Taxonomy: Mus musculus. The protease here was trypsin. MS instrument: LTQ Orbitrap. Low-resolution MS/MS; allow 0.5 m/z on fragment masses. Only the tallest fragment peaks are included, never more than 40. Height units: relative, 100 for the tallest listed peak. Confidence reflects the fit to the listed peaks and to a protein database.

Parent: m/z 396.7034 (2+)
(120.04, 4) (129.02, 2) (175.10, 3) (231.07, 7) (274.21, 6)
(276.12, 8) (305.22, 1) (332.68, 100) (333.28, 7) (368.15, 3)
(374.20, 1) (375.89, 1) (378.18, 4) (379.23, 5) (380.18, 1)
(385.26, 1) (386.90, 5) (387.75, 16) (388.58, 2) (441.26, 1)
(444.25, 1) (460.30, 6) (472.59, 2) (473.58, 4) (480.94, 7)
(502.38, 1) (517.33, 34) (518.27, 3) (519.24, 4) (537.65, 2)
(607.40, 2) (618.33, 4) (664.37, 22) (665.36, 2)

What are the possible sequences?
1. GAFGE(+57.02)VR | 0.90

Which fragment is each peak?
* 120.04 = F immonium
* 129.02 = b2
* 175.10 = y1
* 274.21 = y2
* 276.12 = b3
* 332.68 = y5++
* 368.15 = y6++
* 387.75 = precursor-H2O++
* 460.30 = y3
* 517.33 = y4
* 518.27 = y4 M+1
* 519.24 = b5
* 618.33 = b6
* 664.37 = y5
* 665.36 = y5 M+1

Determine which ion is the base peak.
m/z 332.68: y5++, the last 5 residues (FGEVR), charge 2+.

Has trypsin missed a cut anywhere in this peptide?
None were missed.